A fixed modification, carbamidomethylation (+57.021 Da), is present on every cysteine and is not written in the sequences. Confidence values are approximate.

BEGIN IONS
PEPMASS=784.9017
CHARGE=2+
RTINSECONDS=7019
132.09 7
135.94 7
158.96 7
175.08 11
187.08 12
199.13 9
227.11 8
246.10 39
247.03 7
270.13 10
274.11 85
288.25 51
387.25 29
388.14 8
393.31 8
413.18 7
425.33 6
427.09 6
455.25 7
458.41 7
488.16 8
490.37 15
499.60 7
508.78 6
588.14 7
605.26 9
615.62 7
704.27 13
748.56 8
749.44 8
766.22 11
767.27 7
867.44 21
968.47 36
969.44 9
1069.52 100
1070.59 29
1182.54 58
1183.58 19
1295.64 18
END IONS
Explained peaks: 175.08 y(1) +R, 288.25 y(2) +L, 490.37 y(4) +SD, 605.26 y(5) +D, 704.27 y(6) +V, 867.44 y(7) +Y, 968.47 y(8) +T, 1069.52 y(9) +T, 1182.54 y(10) +I, 1295.64 y(11) +L, 274.11 b(2) +SW, 387.25 b(3) +L, 270.13 y(2)-H2O, 588.14 y(5)-NH3, 425.33 y(7)-H2O++, 246.10 a(2), 135.94 Y immonium, 158.96 W immonium, 388.14 b(3) M+1, 969.44 y(8) M+1, 1070.59 y(9) M+1, 1183.58 y(10) M+1
Suggested sequence: SWLITTYVDSDLR
Reliability: 99%
Calculated mass: 1567.7882 Da; Mass error: +0.4 ppm; Share of listed intensity explained: 81%; Protein's organism: Solanum lycopersicum; Residues whose order the peaks leave open: S1-W2, S10-D11

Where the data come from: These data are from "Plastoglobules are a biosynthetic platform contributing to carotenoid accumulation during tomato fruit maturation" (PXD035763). The sample under study is from Solanum lycopersicum. Plastoglobules isolated by sucrose gradient flotation, acetone precipitated, miST digestion with LysC/trypsin, SCX cleanup, nanoLC-MS/MS on Orbitrap Exploris 480. Experimental condition: strain: Micro-Tom; material: fruit plastoglobules. Proteolysis was carried out with trypsin. Instrument: Orbitrap Exploris 480. Fragments were measured at unit resolution, so match them within 0.5 m/z.